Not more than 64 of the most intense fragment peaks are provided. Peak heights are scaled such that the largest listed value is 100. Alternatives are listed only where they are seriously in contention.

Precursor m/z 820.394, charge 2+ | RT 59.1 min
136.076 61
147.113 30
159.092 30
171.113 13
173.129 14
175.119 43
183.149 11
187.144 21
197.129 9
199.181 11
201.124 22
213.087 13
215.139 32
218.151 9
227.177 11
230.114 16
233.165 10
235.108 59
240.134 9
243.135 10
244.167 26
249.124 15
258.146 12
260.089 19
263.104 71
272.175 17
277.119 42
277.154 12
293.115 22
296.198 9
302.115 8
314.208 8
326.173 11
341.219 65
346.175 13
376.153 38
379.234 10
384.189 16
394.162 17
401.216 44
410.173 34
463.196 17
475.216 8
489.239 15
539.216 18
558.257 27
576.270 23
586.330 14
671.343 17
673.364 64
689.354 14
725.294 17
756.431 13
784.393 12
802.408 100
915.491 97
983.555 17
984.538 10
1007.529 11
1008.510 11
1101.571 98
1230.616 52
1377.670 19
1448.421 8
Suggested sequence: none found
Neutral mass: 1638.773 Da

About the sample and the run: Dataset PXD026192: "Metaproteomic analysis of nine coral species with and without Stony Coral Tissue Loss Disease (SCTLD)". Sample conditions: organism: Pseudodiploria strigosa; material: coral nubbin (tissue with skeleton). Digestion: trypsin. MS/MS acquired on Orbitrap Fusion Lumos.